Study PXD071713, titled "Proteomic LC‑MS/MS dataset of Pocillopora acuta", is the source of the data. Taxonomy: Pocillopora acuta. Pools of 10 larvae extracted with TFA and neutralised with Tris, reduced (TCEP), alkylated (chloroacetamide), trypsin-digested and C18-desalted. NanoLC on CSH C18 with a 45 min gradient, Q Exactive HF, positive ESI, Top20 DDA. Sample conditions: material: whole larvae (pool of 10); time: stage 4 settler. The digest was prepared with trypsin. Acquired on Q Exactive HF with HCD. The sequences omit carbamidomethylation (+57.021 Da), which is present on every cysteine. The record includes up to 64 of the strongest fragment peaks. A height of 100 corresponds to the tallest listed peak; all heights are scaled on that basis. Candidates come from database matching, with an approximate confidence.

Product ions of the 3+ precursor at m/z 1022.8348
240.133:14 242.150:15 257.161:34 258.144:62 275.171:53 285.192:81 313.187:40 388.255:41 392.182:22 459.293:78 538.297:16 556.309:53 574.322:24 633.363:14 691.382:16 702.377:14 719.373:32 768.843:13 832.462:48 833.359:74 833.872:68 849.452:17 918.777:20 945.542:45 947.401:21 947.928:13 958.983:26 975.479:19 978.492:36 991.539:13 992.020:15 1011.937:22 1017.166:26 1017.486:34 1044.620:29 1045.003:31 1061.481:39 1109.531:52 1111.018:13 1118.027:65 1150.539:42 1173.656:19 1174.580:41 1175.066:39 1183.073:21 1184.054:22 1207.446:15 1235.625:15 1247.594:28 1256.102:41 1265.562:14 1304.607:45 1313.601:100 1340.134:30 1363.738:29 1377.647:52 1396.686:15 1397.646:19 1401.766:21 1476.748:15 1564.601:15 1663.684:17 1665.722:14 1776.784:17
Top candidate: AAGLKDYLLVELDERDDGDEFQDALQK [99%]
PTMs: none
Formula: C133H208N34O49
Explained intensity: 79%
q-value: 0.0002
Protein match: Glutaredoxin-2, mitochondrial (pdam_00015247, A0A3M6UI22)
Order not shown by the fragments: G3-L4, L12-D13, R15-D16, G18-D19, Q26-K27
Ion assignments: [(242.150, "internal LQ"), (257.161, "y2-18"), (258.144, "y2-17"), (275.171, "y2"), (285.192, "a4"), (313.187, "b4"), (388.255, "y3"), (392.182, "internal DYL"), (459.293, "y4"), (538.297, "b6-18"), (556.309, "b6"), (574.322, "y5"), (691.382, "a7"), (702.377, "y6"), (719.373, "b7"), (768.843, "y13^2+"), (832.462, "b8"), (833.359, "y14^2+"), (849.452, "y7"), (945.542, "b9"), (958.983, "b17^2+"), (975.479, "y25^3+"), (978.492, "y8"), (1011.937, "y17^2+"), (1017.166, "p-17^3+"), (1044.620, "b10"), (1045.003, "b19^2+"), (1061.481, "y18^2+"), (1109.531, "b20^2+"), (1118.027, "y19^2+"), (1150.539, "y10"), (1173.656, "b11"), (1174.580, "y20^2+"), (1183.073, "b21^2+"), (1247.594, "y21-17^2+"), (1256.102, "y21^2+"), (1265.562, "y11"), (1304.607, "b23^2+"), (1313.601, "y22^2+"), (1340.134, "b24^2+"), (1377.647, "y23^2+"), (1396.686, "b25^2+"), (1401.766, "b13"), (1665.722, "y14")]